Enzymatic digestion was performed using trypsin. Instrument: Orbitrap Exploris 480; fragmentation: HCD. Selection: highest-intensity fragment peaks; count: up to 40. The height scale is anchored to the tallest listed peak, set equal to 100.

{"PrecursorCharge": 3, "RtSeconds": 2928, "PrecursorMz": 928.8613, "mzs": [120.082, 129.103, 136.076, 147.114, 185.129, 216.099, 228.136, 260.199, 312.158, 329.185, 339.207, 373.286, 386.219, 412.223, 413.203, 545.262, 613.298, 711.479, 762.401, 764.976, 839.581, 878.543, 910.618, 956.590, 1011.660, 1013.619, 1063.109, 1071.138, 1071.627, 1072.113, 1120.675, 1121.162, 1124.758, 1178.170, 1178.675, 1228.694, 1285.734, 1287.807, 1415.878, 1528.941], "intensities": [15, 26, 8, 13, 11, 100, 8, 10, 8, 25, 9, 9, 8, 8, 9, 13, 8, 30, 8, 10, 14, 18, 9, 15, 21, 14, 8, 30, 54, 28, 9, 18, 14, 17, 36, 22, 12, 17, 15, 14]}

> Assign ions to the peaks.
129.103 y1-H2O | 136.076 Imm-Y | 147.114 y1 | 216.099 b2 | 228.136 NL internal | 260.199 y2 | 312.158 b3-NH3 | 329.185 b3 | 339.207 PAAV internal | 373.286 y3 | 412.223 b4-H2O | 413.203 b4-NH3 | 545.262 b5 | 711.479 y7 | 764.976 y14^2 | 839.581 y8 | 878.543 y16^2 | 910.618 y9 | 956.590 y18^2 | 1011.660 y10 | 1013.619 y19^2 | 1071.138 y20^2 | 1120.675 y21^2 | 1124.758 y11 | 1178.170 y22^2 | 1178.675 y22^2+i | 1228.694 y23^2 | 1287.807 y12 | 1415.878 y13 | 1528.941 y14

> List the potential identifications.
{"TNLTDVDNGVNILQYLTAKPAAVILK": "very strong"}

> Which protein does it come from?
IMP cyclohydrolase (C3Y92_18775, A0A4P6I548, Solidesulfovibrio carbinolicus), residues 98 to 123.

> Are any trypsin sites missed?
Zero.